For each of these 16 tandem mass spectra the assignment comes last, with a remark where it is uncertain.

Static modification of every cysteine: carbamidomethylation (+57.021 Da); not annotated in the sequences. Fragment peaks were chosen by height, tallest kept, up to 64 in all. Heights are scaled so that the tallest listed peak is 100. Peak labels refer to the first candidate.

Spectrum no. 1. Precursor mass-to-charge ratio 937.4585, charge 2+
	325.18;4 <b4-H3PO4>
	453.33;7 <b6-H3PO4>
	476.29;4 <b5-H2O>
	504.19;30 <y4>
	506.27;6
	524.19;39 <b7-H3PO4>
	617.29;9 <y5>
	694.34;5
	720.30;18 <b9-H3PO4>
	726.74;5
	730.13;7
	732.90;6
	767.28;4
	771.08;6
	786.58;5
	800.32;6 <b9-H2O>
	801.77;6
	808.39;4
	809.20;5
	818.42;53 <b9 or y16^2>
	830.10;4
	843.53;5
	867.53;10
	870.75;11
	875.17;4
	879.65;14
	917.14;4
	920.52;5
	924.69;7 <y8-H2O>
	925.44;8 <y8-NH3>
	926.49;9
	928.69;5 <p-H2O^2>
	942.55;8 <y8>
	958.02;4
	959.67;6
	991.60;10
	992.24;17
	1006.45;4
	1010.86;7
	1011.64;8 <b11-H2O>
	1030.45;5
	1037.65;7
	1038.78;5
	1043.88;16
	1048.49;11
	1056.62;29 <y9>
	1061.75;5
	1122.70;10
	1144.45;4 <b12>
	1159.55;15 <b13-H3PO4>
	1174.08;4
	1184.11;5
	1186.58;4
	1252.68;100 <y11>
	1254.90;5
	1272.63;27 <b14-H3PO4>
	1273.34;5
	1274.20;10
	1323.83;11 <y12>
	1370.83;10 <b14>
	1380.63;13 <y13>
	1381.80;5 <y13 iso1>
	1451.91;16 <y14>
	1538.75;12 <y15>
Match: S[+79.9663]APSAGAPVNPDLLPM[+15.9949]IK
Confidence in the match: fairly high, 95%

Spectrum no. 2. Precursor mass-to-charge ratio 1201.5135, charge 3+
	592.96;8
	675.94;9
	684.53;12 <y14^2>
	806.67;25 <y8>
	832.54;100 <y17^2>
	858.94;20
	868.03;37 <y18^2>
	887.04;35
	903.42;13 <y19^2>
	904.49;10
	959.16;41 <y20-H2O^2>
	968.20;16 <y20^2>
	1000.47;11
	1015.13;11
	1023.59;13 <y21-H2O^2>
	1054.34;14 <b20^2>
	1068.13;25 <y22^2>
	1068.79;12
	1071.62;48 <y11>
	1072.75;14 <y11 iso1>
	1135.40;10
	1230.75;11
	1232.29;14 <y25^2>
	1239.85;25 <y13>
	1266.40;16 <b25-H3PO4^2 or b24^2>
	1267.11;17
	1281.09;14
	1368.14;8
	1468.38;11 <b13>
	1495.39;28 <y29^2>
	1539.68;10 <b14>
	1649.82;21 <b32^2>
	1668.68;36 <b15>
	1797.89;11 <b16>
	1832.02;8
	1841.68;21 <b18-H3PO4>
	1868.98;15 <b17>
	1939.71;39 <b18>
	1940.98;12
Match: GAQIEDS[+79.9663]DDEQEAAEEAAPAQQPAPPAEEATATGK
Confidence in the match: fairly high, 90%

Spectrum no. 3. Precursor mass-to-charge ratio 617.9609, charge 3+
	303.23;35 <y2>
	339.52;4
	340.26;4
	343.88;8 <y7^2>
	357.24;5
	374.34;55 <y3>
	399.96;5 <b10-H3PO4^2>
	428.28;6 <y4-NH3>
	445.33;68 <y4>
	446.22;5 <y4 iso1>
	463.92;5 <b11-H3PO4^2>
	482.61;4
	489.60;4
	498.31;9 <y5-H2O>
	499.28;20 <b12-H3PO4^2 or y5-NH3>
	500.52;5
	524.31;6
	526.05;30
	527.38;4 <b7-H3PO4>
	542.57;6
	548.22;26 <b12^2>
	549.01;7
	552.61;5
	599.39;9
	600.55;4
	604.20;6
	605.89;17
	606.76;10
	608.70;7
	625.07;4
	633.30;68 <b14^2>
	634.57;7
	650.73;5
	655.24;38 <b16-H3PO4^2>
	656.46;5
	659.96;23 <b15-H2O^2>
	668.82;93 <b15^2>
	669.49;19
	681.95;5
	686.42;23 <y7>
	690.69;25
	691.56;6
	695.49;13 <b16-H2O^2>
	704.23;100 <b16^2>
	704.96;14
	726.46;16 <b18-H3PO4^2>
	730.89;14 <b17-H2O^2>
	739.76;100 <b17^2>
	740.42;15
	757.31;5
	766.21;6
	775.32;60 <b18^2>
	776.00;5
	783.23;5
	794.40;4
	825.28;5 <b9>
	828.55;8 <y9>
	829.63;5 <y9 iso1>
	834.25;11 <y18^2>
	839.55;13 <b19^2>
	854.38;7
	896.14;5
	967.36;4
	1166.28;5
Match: NAS[+79.9663]GGSASLAQAAVAAAAQR
Confidence in the match: low, 60%
Alternative assignments: NASGGS[+79.9663]ASLAQAAVAAAAQR - very low, 30%
Localization is not certain.

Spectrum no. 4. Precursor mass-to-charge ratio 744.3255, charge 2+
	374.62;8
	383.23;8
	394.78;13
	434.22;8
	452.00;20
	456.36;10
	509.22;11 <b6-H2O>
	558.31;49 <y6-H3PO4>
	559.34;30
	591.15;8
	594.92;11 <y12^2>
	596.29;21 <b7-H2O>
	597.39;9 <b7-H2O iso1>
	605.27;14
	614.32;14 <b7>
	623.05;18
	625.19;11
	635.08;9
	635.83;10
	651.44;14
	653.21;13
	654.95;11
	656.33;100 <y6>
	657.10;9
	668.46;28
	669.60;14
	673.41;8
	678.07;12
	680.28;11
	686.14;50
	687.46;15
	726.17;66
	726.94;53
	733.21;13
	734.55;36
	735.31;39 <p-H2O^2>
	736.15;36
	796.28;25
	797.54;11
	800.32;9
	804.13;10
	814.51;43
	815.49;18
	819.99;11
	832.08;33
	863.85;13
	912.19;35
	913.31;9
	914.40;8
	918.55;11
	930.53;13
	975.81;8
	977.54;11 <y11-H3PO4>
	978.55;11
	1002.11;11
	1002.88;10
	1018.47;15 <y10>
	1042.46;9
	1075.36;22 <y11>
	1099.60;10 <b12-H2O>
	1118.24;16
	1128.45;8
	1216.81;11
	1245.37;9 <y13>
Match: ELGLGGSAM[+15.9949]PSTGS[+79.9663]K
Confidence in the match: low, 50%
Alternative assignments: ELGLGGSAM[+15.9949]PS[+79.9663]TGSK - very low, 25%; ELGLGGSAM[+15.9949]PST[+79.9663]GSK - very low, 20%
Localization is not certain.

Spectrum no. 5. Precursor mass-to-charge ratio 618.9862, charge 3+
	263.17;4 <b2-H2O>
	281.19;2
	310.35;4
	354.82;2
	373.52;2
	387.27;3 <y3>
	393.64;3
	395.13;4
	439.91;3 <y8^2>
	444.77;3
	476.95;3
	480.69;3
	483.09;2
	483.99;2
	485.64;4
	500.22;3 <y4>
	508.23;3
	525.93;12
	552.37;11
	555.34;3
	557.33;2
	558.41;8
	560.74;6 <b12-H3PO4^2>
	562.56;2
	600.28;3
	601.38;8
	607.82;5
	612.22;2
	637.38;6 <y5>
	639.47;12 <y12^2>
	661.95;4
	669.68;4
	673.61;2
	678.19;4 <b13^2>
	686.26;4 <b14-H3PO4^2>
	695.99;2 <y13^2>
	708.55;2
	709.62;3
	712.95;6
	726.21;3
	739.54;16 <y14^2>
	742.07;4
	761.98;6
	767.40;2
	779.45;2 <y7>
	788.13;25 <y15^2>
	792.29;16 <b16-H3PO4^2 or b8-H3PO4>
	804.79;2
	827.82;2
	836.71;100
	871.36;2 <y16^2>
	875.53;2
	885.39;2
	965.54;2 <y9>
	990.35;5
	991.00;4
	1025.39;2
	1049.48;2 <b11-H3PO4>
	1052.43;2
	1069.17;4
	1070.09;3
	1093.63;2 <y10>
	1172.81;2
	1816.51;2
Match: LS[+79.9663]PSLLAQSVAAHLPDR
Confidence in the match: high, 98%

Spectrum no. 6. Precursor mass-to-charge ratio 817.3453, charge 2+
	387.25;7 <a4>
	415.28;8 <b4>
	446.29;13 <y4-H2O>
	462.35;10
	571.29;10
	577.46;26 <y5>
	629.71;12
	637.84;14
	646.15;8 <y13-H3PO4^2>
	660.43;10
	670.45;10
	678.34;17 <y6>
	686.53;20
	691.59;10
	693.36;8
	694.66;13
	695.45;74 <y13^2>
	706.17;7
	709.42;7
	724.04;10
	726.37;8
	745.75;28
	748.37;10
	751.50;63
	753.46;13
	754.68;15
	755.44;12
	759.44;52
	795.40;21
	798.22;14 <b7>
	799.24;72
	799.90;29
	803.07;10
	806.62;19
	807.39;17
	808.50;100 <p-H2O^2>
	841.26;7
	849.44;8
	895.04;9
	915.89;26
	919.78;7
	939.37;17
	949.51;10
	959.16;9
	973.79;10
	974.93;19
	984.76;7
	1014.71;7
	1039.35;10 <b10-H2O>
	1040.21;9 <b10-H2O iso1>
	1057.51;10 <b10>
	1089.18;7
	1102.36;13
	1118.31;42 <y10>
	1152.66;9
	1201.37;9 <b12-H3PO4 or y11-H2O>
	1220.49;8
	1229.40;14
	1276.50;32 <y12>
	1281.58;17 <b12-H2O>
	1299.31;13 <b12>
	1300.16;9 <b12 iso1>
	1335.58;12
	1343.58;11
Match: DELGTS[+79.9663]DSATLESTK
Confidence in the match: low, 55%
Alternative assignments: DELGTSDS[+79.9663]ATLESTK - very low, 35%; DELGT[+79.9663]SDSATLESTK - very low, 5%
Localization is not certain.

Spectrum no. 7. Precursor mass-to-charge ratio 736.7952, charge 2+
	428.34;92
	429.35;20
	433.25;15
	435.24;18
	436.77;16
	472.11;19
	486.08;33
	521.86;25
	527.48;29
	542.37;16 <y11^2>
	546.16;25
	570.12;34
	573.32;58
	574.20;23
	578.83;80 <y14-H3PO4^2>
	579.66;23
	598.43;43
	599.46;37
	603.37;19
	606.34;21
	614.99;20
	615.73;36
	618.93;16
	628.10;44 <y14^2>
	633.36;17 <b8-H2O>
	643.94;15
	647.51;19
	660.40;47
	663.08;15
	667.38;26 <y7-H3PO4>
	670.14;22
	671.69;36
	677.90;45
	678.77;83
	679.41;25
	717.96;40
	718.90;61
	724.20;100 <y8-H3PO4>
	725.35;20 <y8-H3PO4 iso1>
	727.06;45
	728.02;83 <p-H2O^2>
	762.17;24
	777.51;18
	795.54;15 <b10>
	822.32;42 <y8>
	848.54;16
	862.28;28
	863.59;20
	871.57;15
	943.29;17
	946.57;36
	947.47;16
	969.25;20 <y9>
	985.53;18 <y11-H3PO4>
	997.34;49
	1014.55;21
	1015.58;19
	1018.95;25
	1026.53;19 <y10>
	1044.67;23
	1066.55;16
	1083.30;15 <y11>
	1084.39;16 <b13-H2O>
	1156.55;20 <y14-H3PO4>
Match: AFGGGGGFGSYGSGS[+79.9663]K
Confidence in the match: very low, 35%
Alternative assignments: AFGGGGGFGSYGS[+79.9663]GSK - very low, 30%; AFGGGGGFGS[+79.9663]YGSGSK - very low, 30%
Localization is not certain.

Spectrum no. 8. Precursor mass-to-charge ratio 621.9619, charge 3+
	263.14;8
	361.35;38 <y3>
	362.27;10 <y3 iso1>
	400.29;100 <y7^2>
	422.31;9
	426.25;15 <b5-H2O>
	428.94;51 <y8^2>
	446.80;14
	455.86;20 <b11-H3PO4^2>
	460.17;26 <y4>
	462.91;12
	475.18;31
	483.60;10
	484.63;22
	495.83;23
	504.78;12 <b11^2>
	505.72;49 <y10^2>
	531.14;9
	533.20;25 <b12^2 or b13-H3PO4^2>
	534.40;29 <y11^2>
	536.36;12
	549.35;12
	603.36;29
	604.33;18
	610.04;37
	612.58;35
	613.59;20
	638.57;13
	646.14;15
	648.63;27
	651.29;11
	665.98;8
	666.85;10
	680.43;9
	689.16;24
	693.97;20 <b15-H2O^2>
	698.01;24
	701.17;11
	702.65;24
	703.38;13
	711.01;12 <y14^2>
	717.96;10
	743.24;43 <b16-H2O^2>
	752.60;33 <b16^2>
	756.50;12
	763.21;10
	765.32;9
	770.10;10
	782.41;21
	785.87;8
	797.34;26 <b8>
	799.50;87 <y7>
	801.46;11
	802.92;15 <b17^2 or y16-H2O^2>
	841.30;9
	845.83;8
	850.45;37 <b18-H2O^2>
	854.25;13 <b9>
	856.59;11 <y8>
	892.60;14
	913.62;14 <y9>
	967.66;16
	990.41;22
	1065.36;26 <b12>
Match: ALGSDT[+79.9663]GDGPGGPELVTIK
Confidence in the match: low, 50%
Alternative assignments: ALGS[+79.9663]DTGDGPGGPELVTIK - low, 45%
Localization is not certain.

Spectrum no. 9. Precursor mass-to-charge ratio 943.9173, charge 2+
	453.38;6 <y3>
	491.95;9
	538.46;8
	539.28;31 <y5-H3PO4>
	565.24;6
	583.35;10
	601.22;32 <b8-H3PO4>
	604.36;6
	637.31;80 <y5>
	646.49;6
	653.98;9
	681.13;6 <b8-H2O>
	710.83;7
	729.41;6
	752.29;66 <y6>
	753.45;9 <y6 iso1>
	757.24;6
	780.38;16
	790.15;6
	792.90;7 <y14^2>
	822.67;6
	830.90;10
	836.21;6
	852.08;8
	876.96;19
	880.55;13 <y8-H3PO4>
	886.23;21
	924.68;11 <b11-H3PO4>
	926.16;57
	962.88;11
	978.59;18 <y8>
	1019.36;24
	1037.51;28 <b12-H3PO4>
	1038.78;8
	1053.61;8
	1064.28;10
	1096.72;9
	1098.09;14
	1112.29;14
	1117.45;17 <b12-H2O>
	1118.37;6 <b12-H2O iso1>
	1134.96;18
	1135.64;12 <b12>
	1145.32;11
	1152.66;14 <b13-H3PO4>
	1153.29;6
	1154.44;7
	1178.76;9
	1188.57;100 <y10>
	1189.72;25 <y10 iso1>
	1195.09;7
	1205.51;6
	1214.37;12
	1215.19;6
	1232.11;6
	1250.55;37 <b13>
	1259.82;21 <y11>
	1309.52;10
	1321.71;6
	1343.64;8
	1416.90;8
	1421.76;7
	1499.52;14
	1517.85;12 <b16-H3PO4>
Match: SAGSGST[+79.9663]APLLIDPST[+79.9663]PR
Confidence in the match: very low, 30%
Alternative assignments: SAGSGS[+79.9663]TAPLLIDPST[+79.9663]PR - very low, 20%; S[+79.9663]AGSGSTAPLLIDPST[+79.9663]PR - very low, 15%; SAGS[+79.9663]GSTAPLLIDPST[+79.9663]PR - very low, 10%
Localization is not certain.

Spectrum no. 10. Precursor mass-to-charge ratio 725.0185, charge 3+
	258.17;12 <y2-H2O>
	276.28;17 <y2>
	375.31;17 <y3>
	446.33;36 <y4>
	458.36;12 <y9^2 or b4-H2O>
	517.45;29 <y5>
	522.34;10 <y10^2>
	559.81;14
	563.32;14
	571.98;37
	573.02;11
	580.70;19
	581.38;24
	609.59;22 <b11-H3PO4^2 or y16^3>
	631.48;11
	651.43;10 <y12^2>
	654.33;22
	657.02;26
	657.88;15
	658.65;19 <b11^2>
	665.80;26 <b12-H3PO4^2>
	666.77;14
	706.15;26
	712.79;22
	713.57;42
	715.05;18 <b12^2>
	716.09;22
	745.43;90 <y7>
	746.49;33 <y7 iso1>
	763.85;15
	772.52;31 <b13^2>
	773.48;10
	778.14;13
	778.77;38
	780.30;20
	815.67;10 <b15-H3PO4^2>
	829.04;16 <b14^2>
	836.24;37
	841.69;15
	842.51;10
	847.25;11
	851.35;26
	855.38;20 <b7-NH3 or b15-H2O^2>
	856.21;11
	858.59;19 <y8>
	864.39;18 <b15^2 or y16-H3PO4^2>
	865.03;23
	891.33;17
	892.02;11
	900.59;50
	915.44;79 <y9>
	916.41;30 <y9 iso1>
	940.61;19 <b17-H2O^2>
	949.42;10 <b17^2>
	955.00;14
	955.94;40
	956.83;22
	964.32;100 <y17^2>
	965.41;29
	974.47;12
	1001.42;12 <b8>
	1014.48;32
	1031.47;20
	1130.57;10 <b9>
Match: VFTKQS[+79.9663]TEEQGLDLAAVEK
Confidence in the match: low, 50%
Alternative assignments: VFT[+79.9663]KQSTEEQGLDLAAVEK - low, 40%; VFTKQST[+79.9663]EEQGLDLAAVEK - very low, 10%
Localization is not certain.

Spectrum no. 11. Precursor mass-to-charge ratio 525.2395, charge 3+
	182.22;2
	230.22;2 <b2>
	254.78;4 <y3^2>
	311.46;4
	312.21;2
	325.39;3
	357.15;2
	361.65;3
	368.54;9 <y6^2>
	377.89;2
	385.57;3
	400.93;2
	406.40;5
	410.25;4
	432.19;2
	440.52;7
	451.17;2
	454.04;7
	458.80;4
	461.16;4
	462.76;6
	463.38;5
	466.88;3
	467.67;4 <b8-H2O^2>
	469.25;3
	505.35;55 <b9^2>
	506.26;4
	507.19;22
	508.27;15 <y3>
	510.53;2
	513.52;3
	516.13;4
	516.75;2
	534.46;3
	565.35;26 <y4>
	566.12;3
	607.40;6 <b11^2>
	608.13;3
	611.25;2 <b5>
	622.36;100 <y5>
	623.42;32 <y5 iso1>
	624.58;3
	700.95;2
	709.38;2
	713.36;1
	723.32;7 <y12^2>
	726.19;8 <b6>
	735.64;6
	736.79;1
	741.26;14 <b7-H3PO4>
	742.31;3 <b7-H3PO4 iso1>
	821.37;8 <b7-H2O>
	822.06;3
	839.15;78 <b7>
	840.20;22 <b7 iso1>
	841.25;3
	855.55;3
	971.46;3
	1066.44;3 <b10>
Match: QTS[+79.9663]VDDLLGGFWR
Confidence in the match: fairly high, 90%
Alternative assignments: QT[+79.9663]SVDDLLGGFWR - very low, 10%
Localization is not certain.

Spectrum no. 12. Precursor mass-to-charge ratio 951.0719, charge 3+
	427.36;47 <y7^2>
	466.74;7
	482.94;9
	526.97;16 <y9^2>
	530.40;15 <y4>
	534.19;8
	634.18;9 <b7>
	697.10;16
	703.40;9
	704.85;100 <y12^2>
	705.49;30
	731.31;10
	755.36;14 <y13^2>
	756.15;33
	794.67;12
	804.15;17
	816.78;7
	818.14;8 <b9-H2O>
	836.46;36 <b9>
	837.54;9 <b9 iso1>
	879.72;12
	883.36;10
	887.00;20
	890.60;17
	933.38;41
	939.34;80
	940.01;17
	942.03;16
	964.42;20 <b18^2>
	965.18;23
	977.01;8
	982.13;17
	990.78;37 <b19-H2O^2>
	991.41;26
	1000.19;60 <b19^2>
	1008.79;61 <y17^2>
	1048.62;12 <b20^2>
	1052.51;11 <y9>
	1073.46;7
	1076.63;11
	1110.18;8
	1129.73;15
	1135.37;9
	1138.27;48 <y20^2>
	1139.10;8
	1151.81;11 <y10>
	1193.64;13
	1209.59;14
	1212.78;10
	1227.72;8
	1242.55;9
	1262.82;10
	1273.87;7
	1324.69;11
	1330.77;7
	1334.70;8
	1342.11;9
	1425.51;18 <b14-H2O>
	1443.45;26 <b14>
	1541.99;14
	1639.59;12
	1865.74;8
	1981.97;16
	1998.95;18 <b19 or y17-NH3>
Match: DM[+15.9949]ADGAGTTS[+79.9663]PQNTPCVQAPPELQNR
Confidence in the match: medium, 75%
Alternative assignments: DM[+15.9949]ADGAGTT[+79.9663]SPQNTPCVQAPPELQNR - very low, 5%
Localization is not certain.

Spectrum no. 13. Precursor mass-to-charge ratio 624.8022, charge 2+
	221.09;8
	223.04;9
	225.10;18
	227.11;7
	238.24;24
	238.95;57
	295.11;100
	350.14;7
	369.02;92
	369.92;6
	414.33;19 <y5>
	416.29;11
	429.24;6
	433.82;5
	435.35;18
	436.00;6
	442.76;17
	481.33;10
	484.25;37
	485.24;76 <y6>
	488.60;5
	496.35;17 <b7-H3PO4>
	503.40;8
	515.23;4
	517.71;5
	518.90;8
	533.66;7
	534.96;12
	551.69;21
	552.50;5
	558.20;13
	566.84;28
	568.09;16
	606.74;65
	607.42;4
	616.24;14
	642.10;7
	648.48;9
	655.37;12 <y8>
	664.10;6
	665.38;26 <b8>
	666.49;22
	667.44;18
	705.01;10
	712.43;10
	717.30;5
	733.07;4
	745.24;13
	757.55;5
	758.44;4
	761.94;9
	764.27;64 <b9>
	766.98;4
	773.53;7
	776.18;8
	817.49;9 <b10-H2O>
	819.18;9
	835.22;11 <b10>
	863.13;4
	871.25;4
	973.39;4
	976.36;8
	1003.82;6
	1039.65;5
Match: AAS[+79.9663]AAAAAVAPAVAG
Confidence in the match: fairly high, 90%

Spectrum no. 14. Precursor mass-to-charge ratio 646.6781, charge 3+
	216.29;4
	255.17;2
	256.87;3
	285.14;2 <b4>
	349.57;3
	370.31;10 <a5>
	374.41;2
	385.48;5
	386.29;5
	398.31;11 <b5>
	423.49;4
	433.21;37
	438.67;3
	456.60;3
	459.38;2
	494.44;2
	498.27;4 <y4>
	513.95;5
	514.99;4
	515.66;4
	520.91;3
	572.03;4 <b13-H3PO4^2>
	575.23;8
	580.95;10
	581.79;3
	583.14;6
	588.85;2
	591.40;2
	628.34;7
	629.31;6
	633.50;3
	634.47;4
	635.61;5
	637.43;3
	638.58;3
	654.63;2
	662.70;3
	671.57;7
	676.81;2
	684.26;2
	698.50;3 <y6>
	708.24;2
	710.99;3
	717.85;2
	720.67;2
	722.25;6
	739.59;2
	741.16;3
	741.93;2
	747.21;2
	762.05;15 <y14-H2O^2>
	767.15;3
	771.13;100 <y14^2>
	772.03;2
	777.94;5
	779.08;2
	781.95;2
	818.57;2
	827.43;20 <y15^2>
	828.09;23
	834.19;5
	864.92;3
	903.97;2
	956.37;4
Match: GAGVLPSS[+79.9663]PGHSLTVLLPR
Confidence in the match: very low, 35%
Alternative assignments: GAGVLPS[+79.9663]SPGHSLTVLLPR - very low, 30%; GAGVLPSSPGHS[+79.9663]LTVLLPR - very low, 25%
Localization is not certain.

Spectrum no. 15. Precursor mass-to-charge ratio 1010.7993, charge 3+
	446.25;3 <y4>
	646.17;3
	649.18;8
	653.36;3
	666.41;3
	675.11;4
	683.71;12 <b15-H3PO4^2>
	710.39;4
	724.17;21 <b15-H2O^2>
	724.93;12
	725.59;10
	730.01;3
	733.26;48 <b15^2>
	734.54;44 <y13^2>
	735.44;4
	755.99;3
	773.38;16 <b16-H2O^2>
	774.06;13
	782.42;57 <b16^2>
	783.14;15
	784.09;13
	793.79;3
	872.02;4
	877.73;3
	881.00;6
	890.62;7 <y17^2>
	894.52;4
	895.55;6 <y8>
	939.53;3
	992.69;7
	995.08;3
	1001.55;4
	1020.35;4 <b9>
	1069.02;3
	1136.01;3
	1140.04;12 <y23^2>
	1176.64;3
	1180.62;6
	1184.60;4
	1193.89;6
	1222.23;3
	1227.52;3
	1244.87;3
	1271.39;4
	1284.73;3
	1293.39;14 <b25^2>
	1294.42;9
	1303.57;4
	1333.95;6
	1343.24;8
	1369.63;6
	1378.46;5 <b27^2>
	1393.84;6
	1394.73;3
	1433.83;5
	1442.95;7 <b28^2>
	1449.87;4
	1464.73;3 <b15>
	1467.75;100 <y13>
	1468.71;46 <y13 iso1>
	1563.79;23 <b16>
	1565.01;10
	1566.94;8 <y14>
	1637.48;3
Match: RLS[+79.9663]DSNPAVGSSAAAVPVCSEYSAQVAEK
Confidence in the match: low, 40%
Alternative assignments: RLSDS[+79.9663]NPAVGSSAAAVPVCSEYSAQVAEK - very low, 35%; RLSDSNPAVGS[+79.9663]SAAAVPVCSEYSAQVAEK - very low, 5%; RLSDSNPAVGSS[+79.9663]AAAVPVCSEYSAQVAEK - very low, 5%
Localization is not certain.

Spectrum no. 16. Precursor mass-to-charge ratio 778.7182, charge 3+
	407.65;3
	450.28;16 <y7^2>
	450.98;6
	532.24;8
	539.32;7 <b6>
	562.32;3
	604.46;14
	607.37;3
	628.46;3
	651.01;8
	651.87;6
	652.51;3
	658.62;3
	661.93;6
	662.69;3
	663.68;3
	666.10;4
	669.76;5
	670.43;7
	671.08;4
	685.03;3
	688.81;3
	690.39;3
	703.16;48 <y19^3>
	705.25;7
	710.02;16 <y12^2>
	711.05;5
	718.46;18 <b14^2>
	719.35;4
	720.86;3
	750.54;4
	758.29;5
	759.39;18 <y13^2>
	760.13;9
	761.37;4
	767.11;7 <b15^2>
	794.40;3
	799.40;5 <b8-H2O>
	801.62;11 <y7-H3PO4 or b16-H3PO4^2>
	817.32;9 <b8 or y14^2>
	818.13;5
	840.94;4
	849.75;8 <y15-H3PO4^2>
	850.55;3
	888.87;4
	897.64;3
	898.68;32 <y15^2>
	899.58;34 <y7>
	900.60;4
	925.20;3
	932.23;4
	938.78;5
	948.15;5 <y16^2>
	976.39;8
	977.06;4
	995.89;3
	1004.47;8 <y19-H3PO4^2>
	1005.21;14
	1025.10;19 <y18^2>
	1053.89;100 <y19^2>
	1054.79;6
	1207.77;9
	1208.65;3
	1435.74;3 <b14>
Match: DIGPGVYDVHSPVVPS[+79.9663]VEFIK
Confidence in the match: high, 99%

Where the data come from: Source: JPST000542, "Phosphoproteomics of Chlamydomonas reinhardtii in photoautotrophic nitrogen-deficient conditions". enzyme=trypsin. Run on LTQ Orbitrap. Fragments were measured at unit resolution, so match them within 0.5 m/z.